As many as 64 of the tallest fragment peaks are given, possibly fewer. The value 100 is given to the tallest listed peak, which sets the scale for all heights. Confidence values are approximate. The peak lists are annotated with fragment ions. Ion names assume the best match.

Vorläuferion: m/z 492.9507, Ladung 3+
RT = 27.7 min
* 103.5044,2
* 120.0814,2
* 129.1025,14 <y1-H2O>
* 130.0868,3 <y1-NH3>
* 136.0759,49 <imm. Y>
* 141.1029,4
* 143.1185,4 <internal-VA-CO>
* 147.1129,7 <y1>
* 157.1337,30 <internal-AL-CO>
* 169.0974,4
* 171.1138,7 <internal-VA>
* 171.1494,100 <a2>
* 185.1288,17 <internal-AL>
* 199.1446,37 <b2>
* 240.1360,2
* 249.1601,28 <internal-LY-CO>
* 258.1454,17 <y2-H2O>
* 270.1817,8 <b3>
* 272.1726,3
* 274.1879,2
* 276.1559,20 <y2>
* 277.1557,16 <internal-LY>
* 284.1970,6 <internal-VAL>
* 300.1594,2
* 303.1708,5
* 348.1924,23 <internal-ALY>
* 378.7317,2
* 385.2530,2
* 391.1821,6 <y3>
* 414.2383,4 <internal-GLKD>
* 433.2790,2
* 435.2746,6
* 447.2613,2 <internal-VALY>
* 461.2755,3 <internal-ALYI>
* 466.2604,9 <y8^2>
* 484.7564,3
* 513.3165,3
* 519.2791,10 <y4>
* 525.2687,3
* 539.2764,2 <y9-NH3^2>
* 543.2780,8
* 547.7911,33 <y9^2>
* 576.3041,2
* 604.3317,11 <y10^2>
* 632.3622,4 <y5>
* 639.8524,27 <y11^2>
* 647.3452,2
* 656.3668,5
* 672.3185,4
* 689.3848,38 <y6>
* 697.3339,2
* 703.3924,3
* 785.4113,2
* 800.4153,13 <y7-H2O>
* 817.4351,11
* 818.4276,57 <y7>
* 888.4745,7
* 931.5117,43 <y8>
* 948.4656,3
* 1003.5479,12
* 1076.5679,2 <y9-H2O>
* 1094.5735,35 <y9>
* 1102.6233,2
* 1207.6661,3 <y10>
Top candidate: VVALYIEGLKDEK
Assignment confidence: 0.99
Formula: C68H113N15O21 | Precursor mass error: +4.5 ppm | Explained intensity: 86% | Bonds covered: 11 of 12 | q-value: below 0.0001 | Protein: acetate--CoA ligase (ADP-forming) (acd, Q6M0L7) | Protein positions: 208-220 | Precursor neutral mass: 1475.830 Da

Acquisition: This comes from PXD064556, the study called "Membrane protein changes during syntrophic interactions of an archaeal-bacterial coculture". The study covers Nitratidesulfovibrio vulgaris str. Hildenborough and Methanococcus maripaludis S2. The sample: treatment: monoculture; material: whole cells; medium: CCMA medium, anaerobic, 37 °C; time: stationary phase. The proteins were cleaved with trypsin. Measured on Orbitrap Exploris 480 (HCD).